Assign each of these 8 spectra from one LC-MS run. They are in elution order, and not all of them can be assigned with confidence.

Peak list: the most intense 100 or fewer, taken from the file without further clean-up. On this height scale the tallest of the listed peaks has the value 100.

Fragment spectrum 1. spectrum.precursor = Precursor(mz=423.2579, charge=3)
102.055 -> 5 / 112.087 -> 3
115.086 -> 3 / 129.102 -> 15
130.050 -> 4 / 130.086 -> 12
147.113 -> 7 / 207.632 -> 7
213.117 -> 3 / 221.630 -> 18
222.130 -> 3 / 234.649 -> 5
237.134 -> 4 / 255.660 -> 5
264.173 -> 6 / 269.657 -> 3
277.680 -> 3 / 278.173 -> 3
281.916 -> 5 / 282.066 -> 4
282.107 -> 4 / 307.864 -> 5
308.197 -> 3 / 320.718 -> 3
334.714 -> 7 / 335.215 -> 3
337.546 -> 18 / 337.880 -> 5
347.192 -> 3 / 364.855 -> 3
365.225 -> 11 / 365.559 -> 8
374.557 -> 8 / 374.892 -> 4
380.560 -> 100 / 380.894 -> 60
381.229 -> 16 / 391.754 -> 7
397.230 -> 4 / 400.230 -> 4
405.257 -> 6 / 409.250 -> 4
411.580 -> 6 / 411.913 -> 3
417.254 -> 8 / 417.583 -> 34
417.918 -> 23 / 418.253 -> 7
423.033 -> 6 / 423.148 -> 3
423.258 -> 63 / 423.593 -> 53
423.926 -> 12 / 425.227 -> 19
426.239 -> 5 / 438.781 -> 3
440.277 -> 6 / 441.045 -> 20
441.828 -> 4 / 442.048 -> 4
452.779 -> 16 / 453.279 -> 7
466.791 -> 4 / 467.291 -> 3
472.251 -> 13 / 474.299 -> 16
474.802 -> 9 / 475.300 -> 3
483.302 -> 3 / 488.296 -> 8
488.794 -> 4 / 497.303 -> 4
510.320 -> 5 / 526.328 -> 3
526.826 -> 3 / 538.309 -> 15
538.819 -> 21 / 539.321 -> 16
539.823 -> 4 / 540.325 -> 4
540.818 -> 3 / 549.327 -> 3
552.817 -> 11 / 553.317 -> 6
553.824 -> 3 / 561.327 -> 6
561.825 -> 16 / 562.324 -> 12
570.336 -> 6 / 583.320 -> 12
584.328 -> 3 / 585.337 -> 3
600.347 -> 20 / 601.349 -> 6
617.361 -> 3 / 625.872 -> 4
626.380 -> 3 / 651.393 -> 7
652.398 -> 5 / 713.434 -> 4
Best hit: [+42.0106]-SRRLLPRAEK
ID confidence: 99%
Identified fragments:
147.11,y1
347.19,y3
600.35,y5
713.43,y6
130.05,b1
221.63,b3(2+)
278.17,b4(2+)
334.71,b5(2+)
561.33,b9(2+)
129.10,y1-18
130.09,y1-17
583.32,y5-17
483.30,y8-17(2+)
425.23,b3-17
213.12,b3-17(2+)
538.31,b4-17
269.66,b4-17(2+)
651.39,b5-17
452.78,b7-17(2+)
488.30,b8-17(2+)
552.82,b9-17(2+)
102.06,a1
417.25,parent-18(3+)
417.58,parent-17(3+)
423.26,parent(3+)
112.09,R-17 immonium
222.13,b3(2+) iso1
335.22,b5(2+) iso1
417.92,parent-17(3+) iso1
418.25,parent-17(3+) iso2
423.59,parent(3+) iso1
423.93,parent(3+) iso2
453.28,b7-17(2+) iso1
488.79,b8-17(2+) iso1
553.32,b9-17(2+) iso1
584.33,y5-17 iso1
601.35,y5 iso1
652.40,b5-17 iso1

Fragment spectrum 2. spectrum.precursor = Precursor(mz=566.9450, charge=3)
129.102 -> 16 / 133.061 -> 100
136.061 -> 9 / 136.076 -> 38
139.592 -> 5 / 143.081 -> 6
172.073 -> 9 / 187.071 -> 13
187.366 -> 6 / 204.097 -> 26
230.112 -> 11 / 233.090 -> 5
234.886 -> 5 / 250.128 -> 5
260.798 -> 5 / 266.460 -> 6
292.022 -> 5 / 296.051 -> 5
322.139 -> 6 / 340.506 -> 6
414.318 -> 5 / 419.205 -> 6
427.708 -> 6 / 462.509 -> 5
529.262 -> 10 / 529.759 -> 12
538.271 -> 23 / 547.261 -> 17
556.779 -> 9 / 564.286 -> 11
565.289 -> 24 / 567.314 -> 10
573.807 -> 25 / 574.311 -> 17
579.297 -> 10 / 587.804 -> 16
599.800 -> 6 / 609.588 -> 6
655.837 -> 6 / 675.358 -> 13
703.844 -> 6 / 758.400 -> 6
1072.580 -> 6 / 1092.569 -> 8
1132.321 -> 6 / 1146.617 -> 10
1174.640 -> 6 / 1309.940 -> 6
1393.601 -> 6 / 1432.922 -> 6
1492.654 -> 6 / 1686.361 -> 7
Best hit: RDFGAKTQNGVYSAAN
ID confidence: 90%
Identified fragments:
133.06,y1
204.10,y2
419.21,b3
547.26,b5
675.36,b6
538.27,b10(2+)
587.80,b11(2+)
187.07,y2-17
758.40,b7-18
529.26,b10-18(2+)
529.76,b10-17(2+)
579.30,b11-17(2+)
703.84,b13-18(2+)
143.08,internal AA
172.07,internal NG
230.11,internal TQ
322.14,internal YSA
136.08,Y immonium

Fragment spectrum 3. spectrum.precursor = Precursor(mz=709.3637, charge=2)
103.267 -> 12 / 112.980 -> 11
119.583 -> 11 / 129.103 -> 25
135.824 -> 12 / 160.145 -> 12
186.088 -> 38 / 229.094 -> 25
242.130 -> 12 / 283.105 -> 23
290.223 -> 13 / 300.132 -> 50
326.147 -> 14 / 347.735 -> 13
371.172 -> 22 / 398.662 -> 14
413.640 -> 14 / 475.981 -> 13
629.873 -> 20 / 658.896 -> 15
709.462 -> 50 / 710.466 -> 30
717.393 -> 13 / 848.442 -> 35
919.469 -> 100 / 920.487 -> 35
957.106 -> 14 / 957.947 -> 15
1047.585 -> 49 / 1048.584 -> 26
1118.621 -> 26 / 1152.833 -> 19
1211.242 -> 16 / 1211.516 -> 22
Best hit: ANNAKAMSARAEAI
ID confidence: 90%
Identified fragments:
717.39,y7
848.44,y8
919.47,y9
1047.59,y10
1118.62,y11
186.09,b2
300.13,b3
371.17,b4
283.11,b3-17
229.09,internal NN
1048.58,y10 iso1

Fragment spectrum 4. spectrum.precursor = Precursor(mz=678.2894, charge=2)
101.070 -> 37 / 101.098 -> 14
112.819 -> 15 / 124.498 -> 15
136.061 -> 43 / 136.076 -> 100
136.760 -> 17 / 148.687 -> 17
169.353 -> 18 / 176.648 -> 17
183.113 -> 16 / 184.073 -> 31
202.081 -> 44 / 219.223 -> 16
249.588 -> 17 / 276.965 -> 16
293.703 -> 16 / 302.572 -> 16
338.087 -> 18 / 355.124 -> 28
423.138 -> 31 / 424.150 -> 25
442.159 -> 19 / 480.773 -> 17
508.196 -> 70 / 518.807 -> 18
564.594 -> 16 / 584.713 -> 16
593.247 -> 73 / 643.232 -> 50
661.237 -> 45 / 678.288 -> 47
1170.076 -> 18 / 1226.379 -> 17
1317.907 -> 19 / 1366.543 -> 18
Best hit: no confident match

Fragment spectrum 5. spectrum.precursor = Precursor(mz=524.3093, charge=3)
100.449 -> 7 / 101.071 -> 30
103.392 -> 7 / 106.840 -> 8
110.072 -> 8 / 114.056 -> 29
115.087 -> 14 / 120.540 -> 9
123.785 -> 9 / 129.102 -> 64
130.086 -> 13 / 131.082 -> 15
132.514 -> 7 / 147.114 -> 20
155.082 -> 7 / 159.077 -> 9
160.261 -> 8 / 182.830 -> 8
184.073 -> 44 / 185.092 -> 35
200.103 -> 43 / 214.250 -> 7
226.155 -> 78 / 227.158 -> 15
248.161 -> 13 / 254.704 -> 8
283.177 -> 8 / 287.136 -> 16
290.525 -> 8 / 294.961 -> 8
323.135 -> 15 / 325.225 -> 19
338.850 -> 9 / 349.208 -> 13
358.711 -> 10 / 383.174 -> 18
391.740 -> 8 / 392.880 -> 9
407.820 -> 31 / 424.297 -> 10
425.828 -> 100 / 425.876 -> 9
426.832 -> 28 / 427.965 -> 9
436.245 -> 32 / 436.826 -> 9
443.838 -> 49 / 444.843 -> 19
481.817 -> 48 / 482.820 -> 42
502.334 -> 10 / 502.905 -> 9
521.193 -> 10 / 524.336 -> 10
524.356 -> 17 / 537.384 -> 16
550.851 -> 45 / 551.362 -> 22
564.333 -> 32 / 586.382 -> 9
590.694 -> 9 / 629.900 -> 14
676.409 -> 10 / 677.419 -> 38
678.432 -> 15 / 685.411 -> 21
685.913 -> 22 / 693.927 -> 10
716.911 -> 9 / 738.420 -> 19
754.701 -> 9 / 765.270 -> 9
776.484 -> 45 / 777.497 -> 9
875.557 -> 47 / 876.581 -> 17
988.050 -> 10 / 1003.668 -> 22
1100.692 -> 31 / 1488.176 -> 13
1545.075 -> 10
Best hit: [+42.0106]-AAQSAPKVVLKSTTK
ID confidence: 99%
Identified fragments:
147.11,y1
248.16,y2
349.21,y3
436.25,y4
564.33,y5
677.42,y6
776.48,y7
875.56,y8
1003.67,y9
502.33,y9(2+)
1100.69,y10
550.85,y10(2+)
586.38,y11(2+)
629.90,y12(2+)
693.93,y13(2+)
114.06,b1
185.09,b2
129.10,y1-18
130.09,y1-17
685.41,y13-17(2+)
287.14,internal AQS
325.23,internal PKV
101.07,Q immonium
685.91,y13-17(2+) iso1

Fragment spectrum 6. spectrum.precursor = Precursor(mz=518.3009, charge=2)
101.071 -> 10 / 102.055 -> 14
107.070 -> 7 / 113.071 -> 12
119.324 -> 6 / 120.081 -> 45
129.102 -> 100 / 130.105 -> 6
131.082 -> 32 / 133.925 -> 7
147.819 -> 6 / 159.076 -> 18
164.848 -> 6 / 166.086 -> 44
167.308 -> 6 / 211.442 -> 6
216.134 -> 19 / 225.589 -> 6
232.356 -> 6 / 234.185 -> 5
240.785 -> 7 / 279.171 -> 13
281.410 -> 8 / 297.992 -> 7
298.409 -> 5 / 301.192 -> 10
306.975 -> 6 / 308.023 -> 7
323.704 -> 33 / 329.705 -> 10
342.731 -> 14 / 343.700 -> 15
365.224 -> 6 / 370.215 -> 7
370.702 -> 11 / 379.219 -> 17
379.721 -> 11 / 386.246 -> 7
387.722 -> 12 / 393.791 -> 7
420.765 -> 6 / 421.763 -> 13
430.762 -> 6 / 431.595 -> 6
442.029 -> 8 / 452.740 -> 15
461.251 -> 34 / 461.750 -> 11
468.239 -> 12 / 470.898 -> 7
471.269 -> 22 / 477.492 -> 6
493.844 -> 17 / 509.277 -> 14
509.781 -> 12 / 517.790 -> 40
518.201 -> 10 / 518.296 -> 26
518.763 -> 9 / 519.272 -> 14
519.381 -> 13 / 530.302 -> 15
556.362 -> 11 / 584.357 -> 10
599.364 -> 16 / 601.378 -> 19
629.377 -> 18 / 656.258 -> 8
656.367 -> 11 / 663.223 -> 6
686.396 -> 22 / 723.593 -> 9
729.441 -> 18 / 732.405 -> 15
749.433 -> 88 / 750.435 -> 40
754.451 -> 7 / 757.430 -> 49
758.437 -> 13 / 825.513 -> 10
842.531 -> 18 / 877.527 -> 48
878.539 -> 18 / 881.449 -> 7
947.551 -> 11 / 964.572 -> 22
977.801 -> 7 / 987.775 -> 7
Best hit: ASKSRVQLF
ID confidence: 99%
Identified fragments:
166.09,y1
279.17,y2
749.43,y6
877.53,y7
964.57,y8
159.08,b2
530.30,b5
629.38,b6
757.43,b7
379.22,b7(2+)
732.41,y6-17
370.22,b7-18(2+)
370.70,b7-17(2+)
131.08,a2
601.38,a6
729.44,a7
471.27,internal SRVQ
101.07,Q immonium
120.08,F immonium
379.72,b7(2+) iso1
750.44,y6 iso1
758.44,b7 iso1

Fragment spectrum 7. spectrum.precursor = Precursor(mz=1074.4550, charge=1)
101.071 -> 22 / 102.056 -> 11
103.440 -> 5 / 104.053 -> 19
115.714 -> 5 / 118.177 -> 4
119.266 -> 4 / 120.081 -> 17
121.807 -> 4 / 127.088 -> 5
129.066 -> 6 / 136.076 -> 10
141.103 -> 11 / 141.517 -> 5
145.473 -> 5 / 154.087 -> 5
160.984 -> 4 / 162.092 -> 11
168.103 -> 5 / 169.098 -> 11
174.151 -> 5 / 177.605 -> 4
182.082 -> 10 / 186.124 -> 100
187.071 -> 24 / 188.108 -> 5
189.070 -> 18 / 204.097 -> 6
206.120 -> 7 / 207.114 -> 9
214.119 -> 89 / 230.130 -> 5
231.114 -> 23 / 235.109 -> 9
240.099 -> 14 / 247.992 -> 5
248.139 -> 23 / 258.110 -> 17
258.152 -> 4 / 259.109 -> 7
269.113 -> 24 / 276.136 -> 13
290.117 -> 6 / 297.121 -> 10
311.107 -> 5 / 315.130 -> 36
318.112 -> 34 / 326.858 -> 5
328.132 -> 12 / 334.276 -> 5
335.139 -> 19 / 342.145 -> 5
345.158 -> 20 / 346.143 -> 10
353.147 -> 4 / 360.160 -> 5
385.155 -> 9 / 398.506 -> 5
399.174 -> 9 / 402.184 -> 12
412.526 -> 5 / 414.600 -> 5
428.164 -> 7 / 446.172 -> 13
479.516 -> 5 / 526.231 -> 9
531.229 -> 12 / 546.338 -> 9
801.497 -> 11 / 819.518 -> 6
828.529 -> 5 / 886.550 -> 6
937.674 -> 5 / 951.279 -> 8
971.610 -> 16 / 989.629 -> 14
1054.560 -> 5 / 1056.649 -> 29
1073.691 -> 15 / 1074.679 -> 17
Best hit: NVMGEQFSY
ID confidence: 99%
Identified fragments:
182.08,y1
269.11,y2
214.12,b2
345.16,b3
402.18,b4
531.23,b5
526.23,y4-18
385.16,b4-17
186.12,a2
297.12,internal GEQ-18
315.13,internal GEQ
318.11,internal MGE
446.17,internal MGEQ
101.07,Q immonium
102.06,E immonium
104.05,M immonium
120.08,F immonium
136.08,Y immonium

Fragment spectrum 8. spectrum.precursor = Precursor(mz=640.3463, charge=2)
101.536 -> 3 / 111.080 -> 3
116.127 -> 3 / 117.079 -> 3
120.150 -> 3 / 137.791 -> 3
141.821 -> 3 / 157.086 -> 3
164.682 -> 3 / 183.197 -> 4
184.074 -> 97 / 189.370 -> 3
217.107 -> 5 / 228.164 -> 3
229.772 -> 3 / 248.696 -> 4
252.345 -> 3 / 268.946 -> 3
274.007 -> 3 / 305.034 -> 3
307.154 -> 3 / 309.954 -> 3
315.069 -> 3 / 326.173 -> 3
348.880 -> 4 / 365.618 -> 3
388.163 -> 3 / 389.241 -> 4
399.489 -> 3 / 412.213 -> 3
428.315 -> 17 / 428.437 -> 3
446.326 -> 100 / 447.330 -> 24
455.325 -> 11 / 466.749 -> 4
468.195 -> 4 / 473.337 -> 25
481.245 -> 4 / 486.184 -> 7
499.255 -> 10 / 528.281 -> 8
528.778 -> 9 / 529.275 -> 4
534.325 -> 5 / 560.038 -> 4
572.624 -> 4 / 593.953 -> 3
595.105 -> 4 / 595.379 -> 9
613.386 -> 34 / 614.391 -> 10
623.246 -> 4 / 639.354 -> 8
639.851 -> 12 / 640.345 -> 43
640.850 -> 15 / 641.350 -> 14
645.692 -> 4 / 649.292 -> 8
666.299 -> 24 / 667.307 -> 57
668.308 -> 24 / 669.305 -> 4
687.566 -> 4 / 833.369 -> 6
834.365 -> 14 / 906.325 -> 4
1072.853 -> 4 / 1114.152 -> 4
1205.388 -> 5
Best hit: unidentified

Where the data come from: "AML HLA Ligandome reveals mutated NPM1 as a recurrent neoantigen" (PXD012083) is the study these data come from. In terms of species, the sample is from Homo sapiens. The sample: material: peripheral blood mononuclear cells; clinical group: acute myeloid leukemia; extract: HLA-bound peptides (immunoprecipitation). No protease step here; the peptides were measured undigested. Fragment ions were generated by HCD.